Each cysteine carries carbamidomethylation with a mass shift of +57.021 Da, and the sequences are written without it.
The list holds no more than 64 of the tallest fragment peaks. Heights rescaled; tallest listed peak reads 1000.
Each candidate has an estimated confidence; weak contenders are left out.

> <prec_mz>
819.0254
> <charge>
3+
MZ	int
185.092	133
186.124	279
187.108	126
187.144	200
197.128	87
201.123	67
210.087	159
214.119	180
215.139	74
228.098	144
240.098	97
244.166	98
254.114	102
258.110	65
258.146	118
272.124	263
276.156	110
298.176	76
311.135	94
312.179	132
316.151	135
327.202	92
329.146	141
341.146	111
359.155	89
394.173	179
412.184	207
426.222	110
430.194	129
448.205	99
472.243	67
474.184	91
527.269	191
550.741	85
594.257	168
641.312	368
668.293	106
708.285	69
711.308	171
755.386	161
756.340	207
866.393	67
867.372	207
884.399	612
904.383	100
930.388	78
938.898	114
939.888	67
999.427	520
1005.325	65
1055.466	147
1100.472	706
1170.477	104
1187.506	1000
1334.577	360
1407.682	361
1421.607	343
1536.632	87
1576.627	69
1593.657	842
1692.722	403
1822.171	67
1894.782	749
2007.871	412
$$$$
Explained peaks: 312.179 y2, 426.222 y3, 527.269 y4, 641.312 y5, 756.340 y6, 884.399 y7, 999.427 y8, 1100.472 y9, 550.741 y9(2+), 1187.506 y10, 594.257 y10(2+), 1334.577 y11, 1421.607 y12, 711.308 y12(2+), 1536.632 y13, 1593.657 y14, 1692.722 y15, 904.383 y16(2+), 1894.782 y17, 2007.871 y18, 448.205 b5, 866.393 y7-H2O, 867.372 y7-NH3, 1170.477 y10-NH3, 1576.627 y14-NH3, 938.898 y17-H2O(2+), 228.098 b3-H2O, 329.146 b4-H2O, 430.194 b5-H2O, 187.144 TI-CO internal, 197.128 TI-H2O internal, 201.123 IS internal, 215.139 TI internal, 272.124 DVG internal, 316.151 ISD internal, 359.155 SDVG internal
Possible peptides:
1) ASSTTISDVGDSFSTDQDNTNHR (99%)
Modified residues: none
Molecular formula: C97H151N31O44
Mass error: +0.5 ppm
Backbone bonds with an ion: 17 of 22
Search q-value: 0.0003
Species: Saccharomyces cerevisiae

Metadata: Organism(s): Saccharomyces cerevisiae. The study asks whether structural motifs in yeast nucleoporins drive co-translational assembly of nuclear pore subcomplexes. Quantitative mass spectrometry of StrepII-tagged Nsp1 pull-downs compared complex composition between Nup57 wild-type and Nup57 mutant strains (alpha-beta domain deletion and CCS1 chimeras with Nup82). Proteolytic enzyme: trypsin. Measurements were performed with Orbitrap Fusion Lumos as the instrument. Processing: isotope clusters collapsed and converted to charge 1; other peaks left as measured.